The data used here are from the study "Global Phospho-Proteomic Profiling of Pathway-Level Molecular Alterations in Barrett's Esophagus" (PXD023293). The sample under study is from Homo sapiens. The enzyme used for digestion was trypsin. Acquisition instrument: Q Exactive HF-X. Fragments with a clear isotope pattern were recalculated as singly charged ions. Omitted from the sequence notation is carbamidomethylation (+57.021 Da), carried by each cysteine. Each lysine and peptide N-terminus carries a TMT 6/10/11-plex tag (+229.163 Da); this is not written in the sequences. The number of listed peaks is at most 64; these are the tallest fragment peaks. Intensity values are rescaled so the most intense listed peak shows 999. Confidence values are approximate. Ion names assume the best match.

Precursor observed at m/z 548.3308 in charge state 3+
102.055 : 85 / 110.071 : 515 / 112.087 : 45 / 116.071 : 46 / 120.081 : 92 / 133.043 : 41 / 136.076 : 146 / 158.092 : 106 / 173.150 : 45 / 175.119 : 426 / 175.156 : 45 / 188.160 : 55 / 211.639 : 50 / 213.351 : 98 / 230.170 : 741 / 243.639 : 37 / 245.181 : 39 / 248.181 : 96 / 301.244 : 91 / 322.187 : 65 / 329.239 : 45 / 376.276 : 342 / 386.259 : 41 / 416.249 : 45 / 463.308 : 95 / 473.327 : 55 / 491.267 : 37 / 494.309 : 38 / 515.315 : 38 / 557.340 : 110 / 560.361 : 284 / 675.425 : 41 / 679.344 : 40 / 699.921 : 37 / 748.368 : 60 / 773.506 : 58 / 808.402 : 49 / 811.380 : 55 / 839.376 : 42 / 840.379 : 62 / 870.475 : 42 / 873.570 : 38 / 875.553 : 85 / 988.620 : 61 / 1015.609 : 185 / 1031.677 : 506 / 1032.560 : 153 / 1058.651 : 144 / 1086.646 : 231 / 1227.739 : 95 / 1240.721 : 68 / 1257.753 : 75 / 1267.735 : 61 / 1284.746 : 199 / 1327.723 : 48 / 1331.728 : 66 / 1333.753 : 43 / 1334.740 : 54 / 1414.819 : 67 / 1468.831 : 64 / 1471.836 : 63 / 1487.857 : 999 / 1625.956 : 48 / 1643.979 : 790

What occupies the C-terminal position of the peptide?
That is arginine (R).

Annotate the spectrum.
175.119 = y1 +R, 557.340 = y5, 870.475 = y8 +QNA, 1227.739 = y9 +K, 416.249 = b1 +W, 773.506 = b2 +K, 1015.609 = b4 +QN, 1086.646 = b5 +A, 1284.746 = b7 +PT, 158.092 = y1-NH3, 873.570 = a3, 1058.651 = a5, 112.087 = immonium R-NH3, 230.170 = cleaved tag

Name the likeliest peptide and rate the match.
WKQNAPTLAR
Reliability: 99%
Other possibilities: none